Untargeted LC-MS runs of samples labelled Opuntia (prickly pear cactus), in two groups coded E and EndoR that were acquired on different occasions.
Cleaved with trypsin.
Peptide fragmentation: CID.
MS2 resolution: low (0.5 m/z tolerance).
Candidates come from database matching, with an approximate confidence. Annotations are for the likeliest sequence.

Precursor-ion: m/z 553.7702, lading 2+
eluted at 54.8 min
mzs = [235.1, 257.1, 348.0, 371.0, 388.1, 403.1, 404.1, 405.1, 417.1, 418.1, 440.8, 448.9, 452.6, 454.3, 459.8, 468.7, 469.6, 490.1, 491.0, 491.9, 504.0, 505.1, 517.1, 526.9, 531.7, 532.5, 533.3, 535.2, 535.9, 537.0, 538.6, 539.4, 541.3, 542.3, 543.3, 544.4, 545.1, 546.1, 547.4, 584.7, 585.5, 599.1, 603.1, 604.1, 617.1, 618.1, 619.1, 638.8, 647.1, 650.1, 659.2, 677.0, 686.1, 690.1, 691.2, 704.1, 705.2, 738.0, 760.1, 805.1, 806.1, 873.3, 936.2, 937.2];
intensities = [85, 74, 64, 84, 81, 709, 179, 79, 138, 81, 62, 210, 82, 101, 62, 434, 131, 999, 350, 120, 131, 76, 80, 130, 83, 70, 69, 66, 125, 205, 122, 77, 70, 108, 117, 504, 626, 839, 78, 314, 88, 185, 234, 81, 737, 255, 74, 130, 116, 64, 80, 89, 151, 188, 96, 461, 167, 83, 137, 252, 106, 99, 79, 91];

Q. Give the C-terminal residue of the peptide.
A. R = arginine.

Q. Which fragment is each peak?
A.
403.1,y3
490.1,y4
603.1,y5
690.1,y6
805.1,y7
936.2,y8
468.7,y8++
417.1,b4
504.0,b5
617.1,b6
704.1,b7
599.1,b6-H2O
686.1,b7-H2O
544.4,precursor-H2O++
404.1,y3 isotope
491.0,y4 isotope
604.1,y5 isotope
618.1,b6 isotope
691.2,y6 isotope
705.2,b7 isotope
806.1,y7 isotope

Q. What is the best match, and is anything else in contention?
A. GLMDSLSPMR
Est. probability: 99%

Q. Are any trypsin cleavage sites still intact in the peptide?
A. The peptide contains none.